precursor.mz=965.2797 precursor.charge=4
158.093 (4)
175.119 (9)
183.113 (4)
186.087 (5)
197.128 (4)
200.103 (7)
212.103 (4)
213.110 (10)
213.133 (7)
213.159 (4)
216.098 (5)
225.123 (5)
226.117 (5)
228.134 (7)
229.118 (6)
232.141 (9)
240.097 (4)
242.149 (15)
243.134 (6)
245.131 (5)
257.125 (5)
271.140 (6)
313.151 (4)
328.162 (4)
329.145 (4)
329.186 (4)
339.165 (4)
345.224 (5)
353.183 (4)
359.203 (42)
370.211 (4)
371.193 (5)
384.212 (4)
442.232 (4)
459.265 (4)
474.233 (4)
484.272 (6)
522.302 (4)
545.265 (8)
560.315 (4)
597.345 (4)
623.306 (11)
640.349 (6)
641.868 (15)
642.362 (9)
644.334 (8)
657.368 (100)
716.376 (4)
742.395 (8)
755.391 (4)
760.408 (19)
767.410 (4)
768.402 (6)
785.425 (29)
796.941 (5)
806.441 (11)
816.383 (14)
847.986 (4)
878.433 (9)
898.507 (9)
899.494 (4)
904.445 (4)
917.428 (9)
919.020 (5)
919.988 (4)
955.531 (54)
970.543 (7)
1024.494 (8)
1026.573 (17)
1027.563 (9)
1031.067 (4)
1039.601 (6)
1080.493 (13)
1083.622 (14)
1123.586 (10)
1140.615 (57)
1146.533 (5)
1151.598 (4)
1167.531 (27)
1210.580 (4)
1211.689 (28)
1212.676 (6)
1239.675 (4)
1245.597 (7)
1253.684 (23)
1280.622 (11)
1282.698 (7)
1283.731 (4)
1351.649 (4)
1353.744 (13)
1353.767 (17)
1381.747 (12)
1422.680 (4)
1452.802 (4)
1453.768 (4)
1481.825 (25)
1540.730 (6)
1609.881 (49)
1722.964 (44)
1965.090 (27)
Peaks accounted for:
y1: 175.119
y2: 232.141
y3: 345.224
y4: 459.265
y5: 560.315
y6: 657.368
y6^2: 329.186
y7: 785.425
y8: 898.507
y9: 955.531
y10: 1026.573
y11: 1140.615
y12: 1253.684
y13: 1381.747
y14: 1452.802
b5: 522.302
b7: 760.408
b9: 970.543
b10: 1083.622
b11: 1211.689
b12^2: 641.868
b13: 1353.767
b14: 1481.825
b15: 1609.881
b16: 1722.964
b18: 1965.090
b19^2: 1039.601
y1-NH3: 158.093
y6-NH3: 640.349
y7-H2O: 767.410
y7-NH3: 768.402
y7-H2O^2: 384.212
y11-NH3: 1123.586
b7-H2O: 742.395
b11-H2O^2: 597.345
b15-NH3^2: 796.941
b19-NH3^2: 1031.067
NA internal: 186.087
QA internal: 200.103
TN internal: 216.098
IE-H2O internal: 225.123
QP internal: 226.117
IN internal: 228.134
LQ internal: 242.149
IE internal: 243.134
QQ internal: 257.125
QAA internal: 271.140
PTN internal: 313.151
AQQ internal: 328.162
QEA internal: 329.145
ELQ-H2O internal: 353.183
QQI internal: 370.211
ELQ internal: 371.193
LQEA internal: 442.232
Hits:
1) VVSHVHTPLLQAAQQIIELQEAAQINAGLQPTNLGR, 0.99
Modified residues: none
Molecular formula: C169H281N51O52
Monoisotopic mass: 3857.0912 Da
Precursor error: -0.4 ppm
Matched intensity: 68%
Cleavages seen: 26 of 35
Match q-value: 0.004
Source protein: Transformation/transcription domain-associated protein (TRRAP, Q9Y4A5)
Protein positions: 2925-2960
Taxon: Homo sapiens
Measured neutral mass: 3857.090 Da
Specificity: one end was not made by the enzyme
Order not fixed by the main ion series: V1-V5, H6-T7, P8-L9, I17-E18, Q20-A22

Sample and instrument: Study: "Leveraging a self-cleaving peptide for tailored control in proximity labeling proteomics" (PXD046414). Sample from Homo sapiens. Experimental condition: material: cells; extract: streptavidin pull-down of biotinylated proteins. The protease here was trypsin. Instrument | Q Exactive HF. Note that fragments of known charge are reported as if singly charged.